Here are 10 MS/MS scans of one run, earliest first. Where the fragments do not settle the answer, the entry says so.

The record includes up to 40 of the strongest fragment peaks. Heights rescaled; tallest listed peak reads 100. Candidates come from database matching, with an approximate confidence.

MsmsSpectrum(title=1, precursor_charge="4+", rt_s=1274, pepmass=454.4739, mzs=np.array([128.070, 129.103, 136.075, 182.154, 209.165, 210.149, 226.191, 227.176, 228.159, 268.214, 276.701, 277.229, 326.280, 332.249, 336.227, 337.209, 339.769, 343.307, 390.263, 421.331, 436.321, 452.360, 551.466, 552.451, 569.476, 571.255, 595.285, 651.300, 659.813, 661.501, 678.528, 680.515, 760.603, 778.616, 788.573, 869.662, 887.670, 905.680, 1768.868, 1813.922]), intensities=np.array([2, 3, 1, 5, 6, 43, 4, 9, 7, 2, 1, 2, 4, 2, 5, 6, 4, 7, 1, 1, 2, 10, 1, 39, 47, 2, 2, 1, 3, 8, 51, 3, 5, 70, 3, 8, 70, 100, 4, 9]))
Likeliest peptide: SQAPLESFQKQHGSDR [low, 55%]
Labelled peaks:
- y(5)+, 571.255
- y(10)++, 595.285
- y(11)++, 659.813
- y(11)-NH3++, 651.300

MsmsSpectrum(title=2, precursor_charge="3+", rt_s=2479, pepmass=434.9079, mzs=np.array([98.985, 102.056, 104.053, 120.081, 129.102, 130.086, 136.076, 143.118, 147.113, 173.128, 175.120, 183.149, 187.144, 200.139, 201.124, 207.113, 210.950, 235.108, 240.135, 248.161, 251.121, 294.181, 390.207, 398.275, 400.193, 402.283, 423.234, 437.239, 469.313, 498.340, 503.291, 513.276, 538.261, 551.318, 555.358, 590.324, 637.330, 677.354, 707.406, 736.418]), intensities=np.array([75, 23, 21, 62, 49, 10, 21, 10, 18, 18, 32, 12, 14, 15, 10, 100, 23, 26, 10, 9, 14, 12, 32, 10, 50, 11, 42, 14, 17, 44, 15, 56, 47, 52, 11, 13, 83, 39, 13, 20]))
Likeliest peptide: RQDLLSSLTNR [high, 95%]
Backbone bonds with an ion: 7 of 10
Labelled peaks:
- y(1)+, 175.120
- y(3)+, 390.207
- y(4)+, 503.291
- y(5)+, 590.324
- y(6)+, 677.354
- b(3)+, 400.193
- b(4)+, 513.276

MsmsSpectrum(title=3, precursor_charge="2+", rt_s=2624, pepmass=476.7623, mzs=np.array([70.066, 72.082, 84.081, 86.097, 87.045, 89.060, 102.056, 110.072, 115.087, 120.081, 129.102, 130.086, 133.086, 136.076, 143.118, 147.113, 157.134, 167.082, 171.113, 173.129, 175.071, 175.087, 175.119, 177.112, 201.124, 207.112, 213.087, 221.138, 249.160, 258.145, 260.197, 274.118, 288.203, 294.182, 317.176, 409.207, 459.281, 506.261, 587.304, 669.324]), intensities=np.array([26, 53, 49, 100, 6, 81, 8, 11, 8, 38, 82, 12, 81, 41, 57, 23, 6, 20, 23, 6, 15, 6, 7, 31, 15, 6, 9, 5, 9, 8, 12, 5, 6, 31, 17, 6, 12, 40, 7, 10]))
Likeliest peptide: AVLYPDFK [high, 90%]
Backbone bonds with an ion: 6 of 7
Labelled peaks:
- y(1)+, 147.113
- y(2)+, 294.182
- y(3)+, 409.207
- y(4)+, 506.261
- y(5)+, 669.324
- b(2)+, 171.113
- y(1)-H2O+, 129.102
- y(1)-NH3+, 130.086
- a(2)+, 143.118
- internal-PD, 213.087
- imm. P, 70.066
- imm. V, 72.082
- imm. K-NH3, 84.081
- imm. L/I, 86.097
- imm. F, 120.081
- imm. Y, 136.076

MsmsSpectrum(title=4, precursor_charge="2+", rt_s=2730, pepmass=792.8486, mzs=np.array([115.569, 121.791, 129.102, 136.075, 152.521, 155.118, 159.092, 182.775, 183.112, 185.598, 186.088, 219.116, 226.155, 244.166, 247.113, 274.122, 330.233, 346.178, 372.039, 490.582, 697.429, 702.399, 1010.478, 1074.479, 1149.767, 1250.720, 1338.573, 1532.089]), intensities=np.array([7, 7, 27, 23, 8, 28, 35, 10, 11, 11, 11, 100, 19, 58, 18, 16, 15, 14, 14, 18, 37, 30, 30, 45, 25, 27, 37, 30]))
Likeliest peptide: M[Oxidation]VYDEDTGEWVPK [low, 60%]
Labelled peaks:
- y(2)+, 244.166
- y(11)+, 1338.573
- b(2)+, 247.113
- y(1)-H2O+, 129.102
- y(2)-H2O+, 226.155
- b(2)-CH4SO+, 183.112
- b(3)-CH4SO+, 346.178
- a(2)+, 219.116
- imm. Y, 136.075
- imm. W, 159.092

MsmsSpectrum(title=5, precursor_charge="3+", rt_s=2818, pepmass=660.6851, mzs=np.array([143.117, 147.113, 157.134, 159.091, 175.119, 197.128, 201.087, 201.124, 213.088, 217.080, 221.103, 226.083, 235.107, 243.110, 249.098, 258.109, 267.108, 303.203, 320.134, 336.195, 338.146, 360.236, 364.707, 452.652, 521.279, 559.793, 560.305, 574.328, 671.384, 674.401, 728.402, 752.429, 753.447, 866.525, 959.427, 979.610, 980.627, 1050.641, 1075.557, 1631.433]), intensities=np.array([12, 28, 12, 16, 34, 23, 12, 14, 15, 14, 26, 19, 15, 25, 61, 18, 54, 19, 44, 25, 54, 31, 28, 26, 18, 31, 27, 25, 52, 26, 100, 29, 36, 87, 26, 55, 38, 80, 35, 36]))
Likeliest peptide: [Gln->pyro-Glu]-QLQEGKELTEIGPVDGKR [high, 90%]
Backbone bonds with an ion: 5 of 17
Labelled peaks:
- y(1)+, 175.119
- y(3)+, 360.236
- y(5)+, 574.328
- y(6)+, 671.384
- y(6)++, 336.195
- y(7)+, 728.402
- y(7)++, 364.707
- a(2)+, 197.128

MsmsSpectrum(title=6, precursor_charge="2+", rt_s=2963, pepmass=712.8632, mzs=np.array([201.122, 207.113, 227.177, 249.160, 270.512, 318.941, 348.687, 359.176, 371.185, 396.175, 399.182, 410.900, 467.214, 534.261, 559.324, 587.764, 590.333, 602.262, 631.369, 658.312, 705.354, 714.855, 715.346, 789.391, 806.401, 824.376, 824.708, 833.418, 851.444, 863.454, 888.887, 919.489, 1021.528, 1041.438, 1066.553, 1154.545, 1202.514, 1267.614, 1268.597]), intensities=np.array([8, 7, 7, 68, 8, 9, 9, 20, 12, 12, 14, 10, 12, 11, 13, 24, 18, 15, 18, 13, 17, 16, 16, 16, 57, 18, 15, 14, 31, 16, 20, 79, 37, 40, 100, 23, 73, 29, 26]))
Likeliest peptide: not identified

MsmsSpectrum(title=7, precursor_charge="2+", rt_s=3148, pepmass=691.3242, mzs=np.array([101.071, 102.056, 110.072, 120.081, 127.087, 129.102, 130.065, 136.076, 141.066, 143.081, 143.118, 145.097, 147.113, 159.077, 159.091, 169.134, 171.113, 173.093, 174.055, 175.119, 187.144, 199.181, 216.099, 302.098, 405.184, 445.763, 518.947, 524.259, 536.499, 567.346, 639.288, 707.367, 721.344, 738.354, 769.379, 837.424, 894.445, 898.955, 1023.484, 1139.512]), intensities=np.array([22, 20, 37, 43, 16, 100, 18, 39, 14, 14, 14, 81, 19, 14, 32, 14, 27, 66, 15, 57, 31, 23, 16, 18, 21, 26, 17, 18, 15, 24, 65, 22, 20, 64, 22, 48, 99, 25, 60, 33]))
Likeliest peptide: no reliable match

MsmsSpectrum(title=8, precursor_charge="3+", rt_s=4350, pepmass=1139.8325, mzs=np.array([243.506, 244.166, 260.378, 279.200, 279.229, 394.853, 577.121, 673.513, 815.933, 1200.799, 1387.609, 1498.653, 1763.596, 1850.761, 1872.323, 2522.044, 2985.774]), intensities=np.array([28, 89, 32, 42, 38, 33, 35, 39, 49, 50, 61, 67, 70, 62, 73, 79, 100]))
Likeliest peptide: ELEGEVEGTEDAEAELEAEAEENDESANAIPK [very low, 25%]
Labelled peaks:
- y(2)+, 244.166
- y(13)+, 1387.609
- y(14)-H2O+, 1498.653

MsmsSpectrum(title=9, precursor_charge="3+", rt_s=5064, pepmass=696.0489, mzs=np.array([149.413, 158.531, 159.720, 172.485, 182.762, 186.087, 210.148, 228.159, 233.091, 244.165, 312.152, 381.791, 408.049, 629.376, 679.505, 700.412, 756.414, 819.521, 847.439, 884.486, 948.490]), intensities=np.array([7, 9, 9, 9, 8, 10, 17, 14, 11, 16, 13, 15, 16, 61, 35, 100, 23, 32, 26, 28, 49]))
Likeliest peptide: ESLQGQLVGLLTM[Oxidation]AGGAGLVR [low, 60%]
Labelled peaks:
- y(7)+, 629.376
- y(8)+, 700.412
- y(9)+, 847.439
- y(10)+, 948.490
- b(3)-H2O+, 312.152
- internal-QG, 186.087

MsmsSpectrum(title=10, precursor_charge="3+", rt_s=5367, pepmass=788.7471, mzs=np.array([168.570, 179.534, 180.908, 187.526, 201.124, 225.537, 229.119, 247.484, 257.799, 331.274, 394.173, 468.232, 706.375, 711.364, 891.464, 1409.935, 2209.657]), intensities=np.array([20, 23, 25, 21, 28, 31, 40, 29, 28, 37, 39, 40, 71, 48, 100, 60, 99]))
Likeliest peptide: DLFAGTMGGIAQVLVGQPFDTVK [low, 60%]
Labelled peaks:
- y(6)+, 706.375
- y(8)+, 891.464
- b(2)+, 229.119
- a(2)+, 201.124

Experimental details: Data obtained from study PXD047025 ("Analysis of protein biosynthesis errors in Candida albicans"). Organism(s): Candida albicans. The study develops mass spectrometry and bioinformatics pipelines to detect low-level amino acid misincorporation across the Candida albicans proteome. It compares a wild-type strain with an engineered strain that misincorporates leucine at high levels at CUG codons. Each lysate was split into 8 gel fractions, and the fractions were reinjected using exclusion lists. Glass-bead lysis, then 12% SDS-PAGE with 8 gel fractions per lane and in-gel tryptic digestion. C18 nanoLC with a 92 min gradient on a Q Exactive, DDA top-10 HCD. Reinjections used exclusion lists of the most abundant peptides. Experimental condition: strain: T0; genotype: wild type; material: cells; medium: YPD; time: exponential phase (OD 1.0-1.5). The digesting enzyme was trypsin. Instrument: Q Exactive.